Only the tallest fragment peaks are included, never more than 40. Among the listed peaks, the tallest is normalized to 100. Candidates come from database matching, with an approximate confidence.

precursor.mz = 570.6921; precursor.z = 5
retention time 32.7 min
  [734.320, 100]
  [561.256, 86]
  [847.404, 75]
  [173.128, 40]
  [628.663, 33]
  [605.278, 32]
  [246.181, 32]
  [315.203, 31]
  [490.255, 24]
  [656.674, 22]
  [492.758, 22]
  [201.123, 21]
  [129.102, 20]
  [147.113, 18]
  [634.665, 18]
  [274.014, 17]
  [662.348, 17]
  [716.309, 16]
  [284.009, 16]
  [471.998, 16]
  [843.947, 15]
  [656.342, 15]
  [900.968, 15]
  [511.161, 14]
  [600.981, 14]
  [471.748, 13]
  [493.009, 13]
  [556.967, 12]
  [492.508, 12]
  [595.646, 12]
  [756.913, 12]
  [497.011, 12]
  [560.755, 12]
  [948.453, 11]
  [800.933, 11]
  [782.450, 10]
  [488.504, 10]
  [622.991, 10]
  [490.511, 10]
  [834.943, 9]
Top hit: SLLKKPDGVKESTESSNTTIEDEDVK
Assignment confidence: good, 90%
Chemical formula: C119H201N31O49; Calculated mass: 2848.4189 Da; Error: +1.8 ppm; Matched intensity: 53%; Cleavages seen: 11 of 25; Source protein: Calcium/calmodulin-dependent protein kinase type II subunit delta (CAMK2D, Q13557); Measured neutral mass: 2848.424 Da
What each peak is: y6 at 734.320, y7 at 847.404, a2 at 173.128, y5 at 605.278, y2 at 246.181, y4 at 490.255, b2 at 201.123, y1-H2O at 129.102, y1 at 147.113, b18^3 at 634.665, y6-H2O at 716.309, b16^2 at 843.947, b17^2 at 900.968, b17^3 at 600.981, b14^2 at 756.913, y8 at 948.453, b16-H2O^2 at 834.943

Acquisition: Sample: Homo sapiens. Proteins were cut into peptides with trypsin. Method used for fragmentation: HCD.